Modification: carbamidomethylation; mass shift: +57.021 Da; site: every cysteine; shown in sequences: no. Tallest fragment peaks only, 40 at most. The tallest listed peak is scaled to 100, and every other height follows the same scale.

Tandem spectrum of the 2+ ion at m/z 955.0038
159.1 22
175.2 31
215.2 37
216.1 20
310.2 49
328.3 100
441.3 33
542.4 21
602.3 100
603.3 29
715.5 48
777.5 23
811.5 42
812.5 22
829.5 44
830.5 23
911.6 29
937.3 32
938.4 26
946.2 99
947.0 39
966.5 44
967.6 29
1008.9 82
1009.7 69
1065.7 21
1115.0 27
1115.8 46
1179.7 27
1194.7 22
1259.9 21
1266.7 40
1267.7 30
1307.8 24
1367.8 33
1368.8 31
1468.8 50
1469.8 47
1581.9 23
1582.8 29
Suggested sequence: [Acetyl]-ATILTTSNVHNIPAVCR
Probability: 99%
Elemental formula: C81H137N25O26S
Theoretical neutral mass: 1907.9887 Da
Error: +2.3 ppm
Intensity explained: 69%
Backbone bonds with an ion: 12 of 16
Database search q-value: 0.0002
Taxon: Trypanosoma brucei
Residues the ladder does not order: A1-T2, P13-C16
Identified fragments: 328.3 is b3+; 602.3 is y5+; 946.2 is precursor-H2O++; 1468.8 is y13+; 310.2 is b3-H2O+; 715.5 is y6+; 1469.8 is y13+ 13C; 966.5 is y8+; 829.5 is y7+; 811.5 is y7-H2O+; 1266.7 is y11+; 215.2 is b2+; 1367.8 is y12+; 441.3 is b4+; 1368.8 is y12+ 13C; 175.2 is y1+; 1267.7 is y11+ 13C; 967.6 is y8+ 13C; 603.3 is y5+ 13C; 1179.7 is y10+; 1307.8 is b12+; 830.5 is y7+ 13C; 1581.9 is y14+; 1194.7 is b11+; 542.4 is b5+; 1065.7 is y9+

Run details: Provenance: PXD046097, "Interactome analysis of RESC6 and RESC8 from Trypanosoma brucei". The sample under study is from Trypanosoma brucei. Conditions of this sample: strain: procyclic form 29-13; material: mitochondrial extract; extract: streptavidin pulldown of biotinylated proteins; genotype: RESC8-TurboID, RESC14 RNAi. Proteins were digested with trypsin. Instrument: Orbitrap Fusion Lumos, HCD. Fragment m/z values are accurate only to about 0.5.